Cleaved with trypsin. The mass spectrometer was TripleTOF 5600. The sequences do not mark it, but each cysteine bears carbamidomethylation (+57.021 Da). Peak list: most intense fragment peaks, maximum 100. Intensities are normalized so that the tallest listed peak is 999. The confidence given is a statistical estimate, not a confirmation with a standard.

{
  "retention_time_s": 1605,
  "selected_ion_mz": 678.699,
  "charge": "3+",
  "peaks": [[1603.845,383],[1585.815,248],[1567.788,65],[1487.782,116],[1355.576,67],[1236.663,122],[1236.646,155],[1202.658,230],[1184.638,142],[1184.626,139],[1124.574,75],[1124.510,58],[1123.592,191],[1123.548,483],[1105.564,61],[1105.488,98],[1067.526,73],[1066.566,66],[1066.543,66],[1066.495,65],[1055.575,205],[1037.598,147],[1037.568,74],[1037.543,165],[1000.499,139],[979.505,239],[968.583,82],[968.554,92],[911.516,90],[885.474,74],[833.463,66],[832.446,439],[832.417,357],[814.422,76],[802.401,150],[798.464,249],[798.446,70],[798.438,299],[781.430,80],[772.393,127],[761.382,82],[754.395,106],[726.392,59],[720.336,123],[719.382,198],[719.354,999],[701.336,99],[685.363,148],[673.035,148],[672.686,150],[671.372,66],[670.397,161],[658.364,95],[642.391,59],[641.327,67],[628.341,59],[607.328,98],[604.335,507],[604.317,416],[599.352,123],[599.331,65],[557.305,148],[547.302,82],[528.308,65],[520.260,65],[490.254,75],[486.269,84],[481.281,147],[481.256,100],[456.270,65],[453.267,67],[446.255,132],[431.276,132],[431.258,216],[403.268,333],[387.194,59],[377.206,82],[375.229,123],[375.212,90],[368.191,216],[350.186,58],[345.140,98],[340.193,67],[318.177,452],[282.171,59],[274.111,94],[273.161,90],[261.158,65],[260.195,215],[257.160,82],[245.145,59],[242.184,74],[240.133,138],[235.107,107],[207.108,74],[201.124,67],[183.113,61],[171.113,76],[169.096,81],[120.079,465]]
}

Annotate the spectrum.
120.08: imm F, 169.10: internal PA, 171.11: b2, 207.11: internal SF-CO, 235.11: internal SF, 240.13: internal PAA, 242.18: y2-H2O, 260.20: y2, 261.16: internal FL, 318.18: b3, 345.14: internal DGTA, 368.19: internal PAAQ, 375.23: y3, 403.27: a4, 431.26: b4, 446.26: y4, 481.26: y9-H2O++, 481.28: internal PAAQL, 490.25: y9++, 528.31: b5, 547.30: y5, 599.35: b6, 604.34: y6, 642.39: a7, 670.40: b7, 672.69: p-H2O+++, 673.04: p-NH3+++, 701.34: y7-H2O, 719.35: y7, 781.43: b8-NH3, 798.45: b8, 802.40: y16++, 814.42: y8-H2O, 832.45: y8, 833.46: y8 isotope, 911.52: b9, 968.55: b10, 979.51: y9, 1037.57: b11-H2O, 1055.58: b11, 1066.54: y10, 1105.56: y11-H2O, 1123.55: y11, 1184.64: b12-H2O, 1202.66: b12, 1236.65: y12, 1487.78: b15, 1585.82: y16-H2O, 1603.85: y16

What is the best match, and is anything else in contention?
IGFLPAAQLGSFLDGTADLK (prob. 99%)

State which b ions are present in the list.
b2, b3, b4, b5, b6, b7, b8, b9, b10, b11, b12 and b15.

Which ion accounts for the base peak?
It is y7 at m/z 719.354: the last 7 residues (DGTADLK), charge 1+.

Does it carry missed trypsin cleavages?
It has none.